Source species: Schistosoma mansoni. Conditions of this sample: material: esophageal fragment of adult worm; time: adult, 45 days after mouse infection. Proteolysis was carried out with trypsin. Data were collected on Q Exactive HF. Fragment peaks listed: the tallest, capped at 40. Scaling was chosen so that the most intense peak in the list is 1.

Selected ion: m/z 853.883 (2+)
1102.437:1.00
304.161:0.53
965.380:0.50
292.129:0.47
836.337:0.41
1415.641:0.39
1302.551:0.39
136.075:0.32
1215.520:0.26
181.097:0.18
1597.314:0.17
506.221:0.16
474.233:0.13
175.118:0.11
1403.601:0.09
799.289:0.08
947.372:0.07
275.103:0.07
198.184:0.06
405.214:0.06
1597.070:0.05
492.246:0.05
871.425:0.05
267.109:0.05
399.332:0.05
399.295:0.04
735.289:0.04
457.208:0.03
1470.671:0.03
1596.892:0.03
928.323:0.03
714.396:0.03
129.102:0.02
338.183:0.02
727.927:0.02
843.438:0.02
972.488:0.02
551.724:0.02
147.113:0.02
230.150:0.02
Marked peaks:
mz,ion
175.118,y1
304.161,y2
506.221,y4
735.289,y6
836.337,y7
965.380,y8
1102.437,y9
551.724,y9 2+
1215.520,y10
1302.551,y11
1415.641,y12
292.129,b2
405.214,b3
492.246,b4
871.425,b7
972.488,b8
1403.601,b12
947.372,y8-H2O
275.103,b2-NH3
474.233,b4-H2O
843.438,a7
267.109,internal HE
338.183,internal SIH
136.075,imm(Y)
Shortlist:
1. YQLSIHETNDSDER (0.99)
Molecular formula: C70H107N21O29
Calculated mass: 1705.7544 Da
Matched intensity: 86%
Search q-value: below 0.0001
Order taken from the database: Y1-Q2, N9-D10, S11-D12